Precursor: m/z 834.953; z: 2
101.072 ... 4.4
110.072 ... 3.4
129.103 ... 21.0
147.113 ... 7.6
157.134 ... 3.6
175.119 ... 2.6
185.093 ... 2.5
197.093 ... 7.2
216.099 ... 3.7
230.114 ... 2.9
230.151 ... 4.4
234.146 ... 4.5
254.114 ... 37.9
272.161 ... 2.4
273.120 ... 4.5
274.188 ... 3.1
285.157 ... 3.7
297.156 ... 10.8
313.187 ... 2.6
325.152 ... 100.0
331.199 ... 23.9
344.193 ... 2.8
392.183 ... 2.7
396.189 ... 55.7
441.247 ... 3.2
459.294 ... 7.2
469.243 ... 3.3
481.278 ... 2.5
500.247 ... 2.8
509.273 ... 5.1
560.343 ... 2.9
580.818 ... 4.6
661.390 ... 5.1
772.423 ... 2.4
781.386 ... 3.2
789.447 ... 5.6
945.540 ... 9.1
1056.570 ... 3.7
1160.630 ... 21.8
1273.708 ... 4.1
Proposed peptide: VN[Ammonia-loss]GAAISQGVQTTKPSK
Assignment confidence: favoured, 75%
Other possibilities: none in contention
Labelled peaks:
mz,ion
101.072,Q immonium
129.103,y1-H2O
147.113,y1
185.093,internal-PS
197.093,b2
216.099,internal-SQ
230.114,internal-QT
230.151,internal-TK
234.146,y2
254.114,b3
272.161,internal-AIS
273.120,internal-SQG
285.157,internal-QGV
297.156,a4
313.187,y3-H2O
325.152,b4
331.199,y3
396.189,b5
459.294,y4
481.278,a6
509.273,b6
560.343,y5
580.818,y11 2+
661.390,y6
772.423,y7-NH3
781.386,b9
789.447,y7
945.540,y9
1056.570,y10-NH3
1160.630,y11
1273.708,y12

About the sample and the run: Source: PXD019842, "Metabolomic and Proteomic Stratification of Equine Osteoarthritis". The sample material stems from Equus caballus. Sample details: material: synovial fluid; extract: native (no depletion). Proteolysis: trypsin. Mass spectrometer: Q Exactive.